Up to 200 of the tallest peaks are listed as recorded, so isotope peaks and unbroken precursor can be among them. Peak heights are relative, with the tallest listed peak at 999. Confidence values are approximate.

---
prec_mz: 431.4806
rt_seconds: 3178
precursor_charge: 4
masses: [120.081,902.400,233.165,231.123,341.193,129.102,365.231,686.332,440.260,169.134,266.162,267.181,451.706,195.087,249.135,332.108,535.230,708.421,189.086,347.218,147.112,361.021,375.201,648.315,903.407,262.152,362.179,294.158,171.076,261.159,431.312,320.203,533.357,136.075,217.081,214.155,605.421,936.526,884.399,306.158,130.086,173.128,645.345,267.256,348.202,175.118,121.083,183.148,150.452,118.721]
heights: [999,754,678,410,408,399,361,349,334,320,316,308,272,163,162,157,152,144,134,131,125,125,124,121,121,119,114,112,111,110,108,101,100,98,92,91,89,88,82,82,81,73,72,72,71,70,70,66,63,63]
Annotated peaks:
147.112,y1 +K
341.193,y3 +GH
440.260,y4 +V
686.332,y6 +DM
902.400,y8 +SE
451.706,y8^2
266.162,b2 +KH
365.231,b3 +V
708.421,b6 +PVF
129.102,y1-H2O
130.086,y1-NH3
884.399,y8-H2O
249.135,b2-NH3
347.218,b3-H2O
348.202,b3-NH3
189.086,int. SE-CO
195.087,int. GH
217.081,int. SE
233.165,int. FI-CO
261.159,int. FI
294.158,int. VGH
332.108,int. SED
120.081,imm(F)
121.083,imm(F) isotope
903.407,y8 isotope
Suggested sequence: KHVPVFISEDMVGHK, confident, 99%
Mods: none; Elemental formula: C78H123N21O21S; Monoisotopic mass: 1721.8923 Da; Explained intensity: 68%; Protein match: Small ribosomal subunit protein uS19 (rpsS, P21476); Position in protein: 56-70; Protein's organism: Bacillus subtilis; Stretches of unproven order: K1-H2, P4-F6, S8-E9, D10-M11, G13-H14

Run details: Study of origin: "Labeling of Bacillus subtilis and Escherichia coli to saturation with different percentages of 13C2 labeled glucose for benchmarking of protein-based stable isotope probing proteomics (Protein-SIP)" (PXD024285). Species in the dataset: Escherichia coli and Bacillus subtilis subsp. subtilis 6051-HGW. Recorded for this sample: strain: ATCC 6051; material: cells; medium: Bacillus minimal medium with glucose; treatment: glucose-2-13C labeling; dose: 0% 13C2 glucose (natural abundance). Proteolysis was carried out with trypsin. Fragmentation: HCD; instrument: Q Exactive Plus.